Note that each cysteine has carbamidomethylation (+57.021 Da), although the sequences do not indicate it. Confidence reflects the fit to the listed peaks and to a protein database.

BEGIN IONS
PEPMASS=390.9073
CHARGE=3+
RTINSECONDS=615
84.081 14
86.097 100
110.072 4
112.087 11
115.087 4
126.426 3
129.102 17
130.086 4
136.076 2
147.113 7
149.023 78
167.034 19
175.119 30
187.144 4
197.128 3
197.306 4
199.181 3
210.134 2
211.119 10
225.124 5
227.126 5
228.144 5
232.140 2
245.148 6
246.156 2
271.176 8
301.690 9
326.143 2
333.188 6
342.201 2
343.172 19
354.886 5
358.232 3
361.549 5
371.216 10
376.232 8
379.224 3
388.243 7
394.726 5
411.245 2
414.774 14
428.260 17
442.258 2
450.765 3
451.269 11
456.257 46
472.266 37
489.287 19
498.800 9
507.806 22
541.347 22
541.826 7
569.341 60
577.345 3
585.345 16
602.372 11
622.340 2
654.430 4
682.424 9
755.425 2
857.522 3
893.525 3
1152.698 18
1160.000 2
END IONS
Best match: ARDLILTGRR (99%)
Modified residues: none
Elemental formula: C49H91N19O14
Calculated mass: 1169.6993 Da
Precursor mass error: +0.7 ppm
Explained intensity: 62%
Bond coverage: 7 of 9
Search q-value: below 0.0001
Protein match: Uncharacterized protein (SMACR_05937, A0A8S8ZE80)
Peak annotations:
86.097  imm(L/I)
112.087  imm(R-NH3)
175.119  y1
210.134  b2-H2O
211.119  b2-NH3
228.144  b2
245.148  y4 2+
301.690  y5 2+
326.143  b3-NH3
342.201  internal DLI
343.172  b3
358.232  y6 2+
371.216  y3-NH3
388.243  y3
414.774  y7 2+
428.260  a4
456.257  b4
472.266  y4-NH3
489.287  y4
498.800  b9 2+
541.347  a5
541.826  y9-NH3 2+
569.341  b5
585.345  y5-NH3
602.372  y5
654.430  a6
682.424  b6

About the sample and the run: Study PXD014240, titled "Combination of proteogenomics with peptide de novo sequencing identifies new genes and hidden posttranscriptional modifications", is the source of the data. The biological source of the sample is Sordaria macrospora. Conditions of this sample: strain: R19027 (wild type); genotype: wild type; genome: PRJNA391581; material: mycelium; time: 7 days; medium: BMM liquid medium; method: trypsin digestion, pH 8. Digestion was done with trypsin.